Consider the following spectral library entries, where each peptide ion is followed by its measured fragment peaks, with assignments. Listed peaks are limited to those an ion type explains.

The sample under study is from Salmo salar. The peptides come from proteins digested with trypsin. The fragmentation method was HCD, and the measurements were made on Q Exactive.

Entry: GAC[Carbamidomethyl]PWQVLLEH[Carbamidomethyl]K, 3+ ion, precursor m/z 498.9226
101.071 40 "a2",
110.071 12 "immonium H",
129.066 30 "b2",
129.102 40 "y1-H2O",
130.086 15 "y1-NH3",
133.043 100 "immonium C(cam)",
147.113 23 "y1",
159.092 21 "immonium W",
289.097 11 "b3",
323.183 7 "y2-H2O",
341.193 30 "y2",
412.199 17 "internal PWQ",
444.169 5 "internal C[Carbamidomethyl]PW",
470.235 11 "y3",
511.268 6 "internal PWQV",
555.305 6 "y8(2+)",
572.228 7 "b5",
583.319 19 "y4",
603.833 15 "y9(2+)",
696.405 20 "y5",
795.468 16 "y6",
906.504 6 "y7-NH3",
923.520 7 "y7",
1109.606 7 "y8"
How sure: good, 90%

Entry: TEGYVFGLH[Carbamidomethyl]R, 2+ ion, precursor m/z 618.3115
102.055 9 "immonium E",
110.071 10 "immonium H",
120.081 89 "immonium F",
136.076 100 "immonium Y",
159.077 6 "internal EG-CO",
175.119 39 "y1",
187.072 7 "internal EG",
193.097 22 "internal GY-CO",
203.103 83 "a2",
221.092 19 "internal GY",
231.097 73 "b2",
270.109 8 "b3-H2O",
288.119 58 "b3",
343.690 9 "y5(2+)",
369.201 13 "y2",
393.222 8 "y6(2+)",
423.187 28 "a4",
451.181 11 "b4",
539.304 48 "y4",
567.788 7 "y9(2+)",
669.348 8 "y5-NH3",
686.373 95 "y5",
785.442 46 "y6",
948.501 10 "y7",
1005.525 53 "y8"
How sure: good, 90%